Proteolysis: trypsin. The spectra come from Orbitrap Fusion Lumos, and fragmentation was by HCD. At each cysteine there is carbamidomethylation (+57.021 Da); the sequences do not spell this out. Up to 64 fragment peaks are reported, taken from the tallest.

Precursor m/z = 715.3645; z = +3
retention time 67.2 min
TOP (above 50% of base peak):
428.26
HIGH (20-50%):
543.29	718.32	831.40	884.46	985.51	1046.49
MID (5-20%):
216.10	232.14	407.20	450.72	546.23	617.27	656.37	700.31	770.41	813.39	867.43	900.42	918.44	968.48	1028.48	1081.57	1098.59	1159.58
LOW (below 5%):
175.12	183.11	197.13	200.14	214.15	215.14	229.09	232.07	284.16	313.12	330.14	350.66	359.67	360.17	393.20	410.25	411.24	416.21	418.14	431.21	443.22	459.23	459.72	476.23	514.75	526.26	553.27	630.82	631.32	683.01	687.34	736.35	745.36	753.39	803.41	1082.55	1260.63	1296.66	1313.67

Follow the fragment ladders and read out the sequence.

Converting the precursor at m/z 715.3645 (3+) to neutral mass gives 2143.072 Da.

y series, reading in from the C-terminus, initial value water plus a proton (19.018):
y1 175.12: +156.10 = R
y2 232.14: +57.02 = G
y4 428.26: +196.12 = possibly P + V
y5 543.29: +115.03 = D
y6 656.37: +113.08 = L/I
y7 770.41: +114.04 = N
y8 884.46: +114.05 = N
y9 985.51: +101.05 = T
y10 1098.59: +113.08 = L/I
y12 1313.67: +215.08 = possibly N + T, or Q + S
From the final y ion to the full peptide (MH+): 830.41 = residues not identified by this step

b series from the N-terminal end, starting value H+ (1.007):
b2 200.14: +199.13 = possibly A + K
b3 360.17: +160.03 = C(+57.02)
b4 431.21: +71.04 = A
b5 546.23: +115.02 = D
b6 617.27: +71.04 = A
b7 718.32: +101.05 = T
b8 831.40: +113.08 = L/I
b9 918.44: +87.04 = S
b10 1046.49: +128.05 = Q
b11 1159.58: +113.09 = L/I
b12 1260.63: +101.05 = T

That gives (199.13 Da)CADATLSQLTNNLD(196.12 Da)GR; these steps do not settle the rest. Each L may be isoleucine.

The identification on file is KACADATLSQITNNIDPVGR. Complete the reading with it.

Gap 199.13 -> KA (199.132)
Gap 196.12 -> PV (196.121)
Total: 2143.069 Da calculated, 2143.072 Da from the precursor.

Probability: 0.99
Labelled peaks: {"175.12": "y1", "183.11": "b2-NH3", "197.13": "internal-PV", "200.14": "b2", "215.14": "internal-TL", "216.10": "internal-SQ", "229.09": "internal-NN", "232.07": "internal-AC", "232.14": "y2", "330.14": "internal-TNN", "350.66": "b7-H2O++", "359.67": "b7++", "360.17": "b3", "407.20": "b8-H2O++", "410.25": "y4-H2O", "411.24": "y4-NH3", "416.21": "b8++", "418.14": "internal-ACAD", "428.26": "y4", "431.21": "b4", "443.22": "internal-ITNN", "450.72": "b9-H2O++", "459.72": "b9++", "514.75": "b10-H2O++", "526.26": "y5-NH3", "543.29": "y5", "546.23": "b5", "617.27": "b6", "630.82": "b12++", "631.32": "b12++ iso1", "656.37": "y6", "700.31": "b7-H2O", "718.32": "b7", "736.35": "b14-NH3++", "753.39": "y7-NH3", "770.41": "y7", "803.41": "a8", "813.39": "b8-H2O", "831.40": "b8", "867.43": "y8-NH3", "884.46": "y8", "900.42": "b9-H2O", "918.44": "b9", "968.48": "y9-NH3", "985.51": "y9", "1028.48": "b10-H2O", "1046.49": "b10", "1081.57": "y10-NH3", "1098.59": "y10", "1159.58": "b11", "1260.63": "b12", "1296.66": "y12-NH3", "1313.67": "y12"}